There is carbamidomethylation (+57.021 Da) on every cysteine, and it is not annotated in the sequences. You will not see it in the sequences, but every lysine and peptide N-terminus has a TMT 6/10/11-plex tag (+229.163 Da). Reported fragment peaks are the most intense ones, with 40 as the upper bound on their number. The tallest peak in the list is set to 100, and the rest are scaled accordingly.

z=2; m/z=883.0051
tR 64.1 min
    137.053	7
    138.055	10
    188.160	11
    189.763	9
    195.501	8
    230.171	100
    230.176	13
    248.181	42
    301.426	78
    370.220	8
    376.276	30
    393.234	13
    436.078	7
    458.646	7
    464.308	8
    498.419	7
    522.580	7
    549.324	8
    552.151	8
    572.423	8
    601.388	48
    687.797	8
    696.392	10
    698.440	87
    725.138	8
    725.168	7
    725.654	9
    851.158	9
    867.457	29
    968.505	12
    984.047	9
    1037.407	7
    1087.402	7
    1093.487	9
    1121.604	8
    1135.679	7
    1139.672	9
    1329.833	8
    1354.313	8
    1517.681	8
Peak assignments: 376.276 (y1 +K), 601.388 (y3 +PQ), 698.440 (y4 +P), 393.234 (b1 +Y), 549.324 (b3 +VG), 696.392 (b4 +F), 867.457 (b6 +GN), 968.505 (b7 +T), 464.308 (a2), 230.171 (tag ion)
Proposed sequence: YVGFGNTVPPQK
Estimated confidence: 99%
Precursor error: -1.1 ppm
Explained intensity: 50%
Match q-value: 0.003
Species: Mus musculus
Precursor neutral mass: 1763.996 Da
Residues the ladder does not order: V2-G3, G5-N6, P10-Q11

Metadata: The sample was taken from Mus musculus. Conditions of this sample: run type: fraction series; material: hippocampus; time: 12 months of age; extract: RIPA-insoluble fraction (8 M urea, 2% SDS); tmt mix: wild type and N40K transgenic; fraction: 25. Proteins were cut into peptides with trypsin. Peptides were fragmented with HCD and the spectra were recorded on Q Exactive HF.